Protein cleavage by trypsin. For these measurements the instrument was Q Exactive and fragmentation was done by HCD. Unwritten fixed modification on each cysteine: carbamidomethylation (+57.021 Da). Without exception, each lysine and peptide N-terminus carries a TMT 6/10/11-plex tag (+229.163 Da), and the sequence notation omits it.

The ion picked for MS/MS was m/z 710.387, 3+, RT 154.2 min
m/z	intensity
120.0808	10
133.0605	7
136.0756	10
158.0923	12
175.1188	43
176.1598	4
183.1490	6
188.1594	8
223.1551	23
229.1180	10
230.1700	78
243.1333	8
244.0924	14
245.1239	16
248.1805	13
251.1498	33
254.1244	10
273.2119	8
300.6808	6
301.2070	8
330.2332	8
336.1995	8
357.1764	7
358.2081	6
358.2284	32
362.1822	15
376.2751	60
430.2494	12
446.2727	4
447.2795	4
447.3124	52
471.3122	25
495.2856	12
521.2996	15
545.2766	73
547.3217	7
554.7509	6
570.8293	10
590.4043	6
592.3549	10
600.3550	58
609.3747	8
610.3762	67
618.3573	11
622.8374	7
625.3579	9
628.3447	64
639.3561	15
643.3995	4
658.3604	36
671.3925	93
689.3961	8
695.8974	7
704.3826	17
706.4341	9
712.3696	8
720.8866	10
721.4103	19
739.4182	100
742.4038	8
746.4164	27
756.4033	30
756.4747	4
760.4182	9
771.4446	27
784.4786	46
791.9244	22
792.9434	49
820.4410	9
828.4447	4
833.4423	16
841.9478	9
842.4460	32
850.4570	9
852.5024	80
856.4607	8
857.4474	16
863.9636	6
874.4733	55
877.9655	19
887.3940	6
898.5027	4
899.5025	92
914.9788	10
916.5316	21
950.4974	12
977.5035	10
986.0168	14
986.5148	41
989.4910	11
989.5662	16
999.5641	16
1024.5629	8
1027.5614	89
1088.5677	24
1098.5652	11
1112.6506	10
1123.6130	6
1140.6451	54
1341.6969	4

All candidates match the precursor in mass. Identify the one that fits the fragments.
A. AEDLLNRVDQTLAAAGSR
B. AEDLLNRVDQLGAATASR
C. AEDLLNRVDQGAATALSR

AEDLLNRVDQGAATALSR, candidate C. Compare the matched b and y ions: 18 for A, 18 for B and 26 for C.

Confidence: 99%
Peak labels: 158.0923 (y1-NH3+) | 175.1188 (y1+) | 229.1180 (internal DL) | 230.1700 (whole tag) | 244.0924 (internal DQ) | 245.1239 (y2-NH3+) | 273.2119 (a1+) | 301.2070 (b1+) | 358.2081 (y3-NH3+) | 430.2494 (b2+) | 446.2727 (y4+) | 521.2996 (b7++) | 545.2766 (b3+) | 547.3217 (y5+) | 570.8293 (b8++) | 618.3573 (y6+) | 622.8374 (y12++) | 628.3447 (b9++) | 658.3604 (b4+) | 689.3961 (y7+) | 704.3826 (parent-H2O+++) | 712.3696 (b11-NH3++) | 720.8866 (b11++) | 746.4164 (y8+) | 756.4033 (b12++) | 771.4446 (b5+) | 791.9244 (b13++) | 792.9434 (y15++) | 833.4423 (b14-H2O++) | 841.9478 (y16-NH3++) | 842.4460 (b14++) | 850.4570 (y16++) | 856.4607 (y9-H2O+) | 857.4474 (y9-NH3+) | 874.4733 (y9+) | 877.9655 (b15++) | 914.9788 (y17++) | 989.4910 (y10+) | 1024.5629 (b7-NH3+) | 1088.5677 (y11+) | 1341.6969 (y13-NH3+)